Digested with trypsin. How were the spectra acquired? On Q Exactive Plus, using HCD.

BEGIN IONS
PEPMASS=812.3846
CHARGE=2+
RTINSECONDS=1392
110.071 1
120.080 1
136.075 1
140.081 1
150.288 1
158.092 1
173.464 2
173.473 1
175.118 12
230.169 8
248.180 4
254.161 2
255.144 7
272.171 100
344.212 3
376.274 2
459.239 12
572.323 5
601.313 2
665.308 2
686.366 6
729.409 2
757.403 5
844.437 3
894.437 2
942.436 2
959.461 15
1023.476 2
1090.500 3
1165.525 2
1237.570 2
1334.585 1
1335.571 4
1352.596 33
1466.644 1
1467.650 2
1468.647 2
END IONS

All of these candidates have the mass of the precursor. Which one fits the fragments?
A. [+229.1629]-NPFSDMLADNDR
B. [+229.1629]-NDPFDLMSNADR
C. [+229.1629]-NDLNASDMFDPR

Candidate C.

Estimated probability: 99%
Ion assignments:
175.118	y_1 +R
272.171	y_2 +P
665.308	y_5 +MFD
1165.525	y_10
344.212	b_1 +[+229.1629]-N
459.239	b_2 +D
572.323	b_3 +L
686.366	b_4 +N
757.403	b_5 +A
844.437	b_6 +S
959.461	b_7 +D
1090.500	b_8 +M
1237.570	b_9 +F
1352.596	b_10 +D
158.092	y_1-NH3
254.161	y_2-H2O
255.144	y_2-NH3
942.436	b_7-NH3
1334.585	b_10-H2O
1335.571	b_10-NH3
729.409	a_5
120.080	Imm-F
230.169	cleaved tag